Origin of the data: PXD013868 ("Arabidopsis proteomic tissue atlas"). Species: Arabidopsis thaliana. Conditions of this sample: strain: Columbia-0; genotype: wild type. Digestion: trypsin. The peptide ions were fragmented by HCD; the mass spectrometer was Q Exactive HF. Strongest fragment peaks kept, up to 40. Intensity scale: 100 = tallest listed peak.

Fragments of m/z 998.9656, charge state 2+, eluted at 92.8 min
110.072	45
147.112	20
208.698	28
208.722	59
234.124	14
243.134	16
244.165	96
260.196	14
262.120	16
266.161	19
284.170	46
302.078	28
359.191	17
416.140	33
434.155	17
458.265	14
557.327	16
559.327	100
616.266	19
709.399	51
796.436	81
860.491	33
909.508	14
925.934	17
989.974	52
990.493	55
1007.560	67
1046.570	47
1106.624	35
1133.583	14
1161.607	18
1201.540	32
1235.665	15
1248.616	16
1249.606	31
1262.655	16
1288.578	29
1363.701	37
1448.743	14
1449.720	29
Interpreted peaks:
147.112: y1
260.196: y2
559.327: y5
860.491: y8
1007.560: y9
1106.624: y10
1235.665: y11
Peptide: DGESDGNSEVFTSLPMAIK
Est. probability: 0.90
Mods: none
Molecular formula: C84H133N21O33S
Calculated monoisotopic mass: 1995.9095 Da
Cleavages seen: 7 of 18
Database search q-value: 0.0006
Organism: Arabidopsis thaliana
Order taken from the database: D1-S8, T12-L14, P15-A17